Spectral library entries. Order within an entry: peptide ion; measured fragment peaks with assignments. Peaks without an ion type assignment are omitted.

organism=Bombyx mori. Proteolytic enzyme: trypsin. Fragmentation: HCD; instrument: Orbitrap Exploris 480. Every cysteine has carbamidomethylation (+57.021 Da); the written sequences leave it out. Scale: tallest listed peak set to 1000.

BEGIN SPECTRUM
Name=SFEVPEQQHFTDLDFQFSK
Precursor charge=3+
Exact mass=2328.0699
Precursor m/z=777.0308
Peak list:
199.108:36 <int. PE-CO>
201.124:69 <int. EV-CO>
207.113:1000 <a2>
216.134:23 <y2-H2O>
227.103:67 <int. PE>
229.119:20 <int. EV>
234.145:111 <y2>
235.108:503 <b2>
249.124:19 <int. FT>
276.134:30 <int. FQ>
277.117:38 <int. FE>
346.142:18 <b3-H2O>
355.162:81 <int. PEQ>
364.151:323 <b3>
381.213:107 <y3>
463.224:21 <b4>
483.219:53 <int. PEQQ>
491.260:18 <y4-H2O>
492.249:31 <y4-NH3>
509.272:25 <y4>
620.280:62 <int. PEQQH>
656.344:71 <y5>
767.348:41 <int. PEQQHF>
771.371:34 <y6>
812.390:18 <y13-NH3 2+>
884.457:29 <y7>
925.431:26 <y15-NH3 2+>
933.947:44 <y15 2+>
999.485:20 <y8>
1100.530:54 <y9>
1101.531:63 <y9 13C>
1211.546:35 <b10-H2O>
1212.540:59 <b10-NH3>
1247.598:41 <y10>
1384.671:35 <y11>
END SPECTRUM
Confidence in the match: firm, 99%

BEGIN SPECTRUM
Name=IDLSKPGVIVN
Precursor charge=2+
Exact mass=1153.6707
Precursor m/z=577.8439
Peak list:
133.061:1000 <y1>
201.123:355 <a2>
229.117:372 <b2>
232.129:371 <y2>
598.358:261 <y6>
810.475:349 <b8>
813.482:138 <y8>
923.556:314 <b9>
926.573:134 <y9>
1041.595:133 <y10>
END SPECTRUM
Confidence in the match: firm, 99%